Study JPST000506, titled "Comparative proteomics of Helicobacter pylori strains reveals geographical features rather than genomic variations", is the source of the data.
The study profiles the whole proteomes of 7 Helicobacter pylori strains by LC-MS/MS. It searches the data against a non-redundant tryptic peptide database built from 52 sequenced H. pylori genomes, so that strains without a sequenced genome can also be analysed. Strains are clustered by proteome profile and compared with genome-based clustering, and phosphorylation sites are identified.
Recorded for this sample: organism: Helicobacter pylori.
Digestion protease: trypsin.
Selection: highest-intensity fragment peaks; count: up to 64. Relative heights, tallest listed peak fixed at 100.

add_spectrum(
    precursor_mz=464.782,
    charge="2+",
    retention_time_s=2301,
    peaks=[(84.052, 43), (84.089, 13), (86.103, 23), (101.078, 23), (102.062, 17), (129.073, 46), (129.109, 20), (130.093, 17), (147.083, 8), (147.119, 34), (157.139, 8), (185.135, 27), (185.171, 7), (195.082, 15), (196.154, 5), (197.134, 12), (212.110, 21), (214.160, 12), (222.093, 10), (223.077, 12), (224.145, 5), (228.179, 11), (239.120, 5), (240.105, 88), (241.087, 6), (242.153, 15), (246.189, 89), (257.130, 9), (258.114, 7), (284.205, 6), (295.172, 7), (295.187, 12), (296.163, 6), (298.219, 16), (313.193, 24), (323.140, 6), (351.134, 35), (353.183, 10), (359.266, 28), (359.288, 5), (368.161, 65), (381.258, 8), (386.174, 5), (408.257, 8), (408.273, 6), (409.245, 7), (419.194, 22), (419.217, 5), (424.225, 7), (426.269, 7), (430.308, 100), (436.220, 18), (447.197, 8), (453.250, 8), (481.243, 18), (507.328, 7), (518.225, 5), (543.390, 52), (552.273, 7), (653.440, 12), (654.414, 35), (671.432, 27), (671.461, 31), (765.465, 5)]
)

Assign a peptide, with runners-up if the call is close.
* EQQIAIVK | very strong

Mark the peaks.
b2-NH3 at 241.087; b2 at 258.114; y3 at 359.266; b3-H2O at 368.161; b3 at 386.174; y4 at 430.308; b4-H2O at 481.243; y5 at 543.390; b5-H2O at 552.273; y6-NH3 at 654.414; y6 at 671.432

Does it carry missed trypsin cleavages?
Count: 0.

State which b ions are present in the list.
b2 and b3.

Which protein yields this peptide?
Aliphatic amidase (amiE, O25067, Helicobacter pylori), residues 197 to 204.

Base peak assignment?
That's y4 at m/z 430.308, in other words the last 4 residues (AIVK), charge 1+.